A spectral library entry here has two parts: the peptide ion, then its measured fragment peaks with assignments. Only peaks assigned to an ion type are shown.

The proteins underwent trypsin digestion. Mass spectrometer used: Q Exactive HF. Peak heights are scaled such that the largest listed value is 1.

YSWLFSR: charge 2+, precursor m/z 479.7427
[120.080]=0.18 Imm-F
[136.075]=1.00 Imm-Y
[158.092]=0.06 y1-NH3
[159.091]=0.79 Imm-W
[175.119]=0.31 y1
[223.106]=0.23 a2
[245.126]=0.09 y2-NH3
[251.102]=0.08 b2
[262.151]=0.09 y2
[387.199]=0.05 int SWL
[409.218]=0.35 y3
[522.303]=0.45 y4
[708.380]=0.44 y5
[795.411]=0.44 y6
Certainty: 0.99

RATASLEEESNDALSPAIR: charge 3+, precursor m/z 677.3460
[102.055]=0.36 Imm-E
[175.118]=0.44 y1
[202.081]=0.11 int SN
[228.649]=0.11 y4²⁺
[230.077]=0.09 int ND
[241.081]=0.14 int EE-H2O
[259.090]=0.13 int EE
[317.107]=0.14 int SND
[365.195]=0.08 b7²⁺
[400.230]=0.11 b4
[439.265]=0.10 y4-NH3
[456.291]=0.66 y4
[487.262]=0.20 b5
[543.324]=1.00 y5
[572.350]=0.16 a6
[600.346]=0.47 b6
[652.284]=0.11 b12²⁺
[656.408]=0.70 y6
[727.444]=0.46 y7
[729.385]=0.73 b7
[842.474]=0.38 y8
[858.427]=0.52 b8
[956.522]=0.13 y9
[959.474]=0.14 a9
[987.471]=0.30 b9
[1026.511]=0.08 y10-NH3
[1043.543]=0.13 y10
[1056.490]=0.08 b10-H2O
[1074.506]=0.08 b10
Certainty: 0.99

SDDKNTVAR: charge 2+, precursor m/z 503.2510
[158.092]=0.06 y1-NH3
[175.071]=0.13 a2
[175.119]=0.34 y1
[203.066]=0.21 b2
[229.130]=0.07 y2-NH3
[246.155]=0.14 y2
[318.093]=0.07 b3
[336.194]=0.06 y6-NH3²⁺
[344.708]=0.19 y6²⁺
[345.222]=0.17 y3
[393.217]=0.06 y7-H2O²⁺
[393.709]=0.08 y7-NH3²⁺
[402.221]=0.34 y7²⁺
[446.272]=0.45 y4
[459.734]=0.12 y8²⁺
[494.244]=0.10 prec-H2O²⁺
[494.737]=0.14 prec-NH3²⁺
[542.298]=0.04 y5-H2O
[543.287]=0.11 y5-NH3
[560.315]=1.00 y5
[688.410]=0.19 y6
[803.437]=0.17 y7
Certainty: 0.99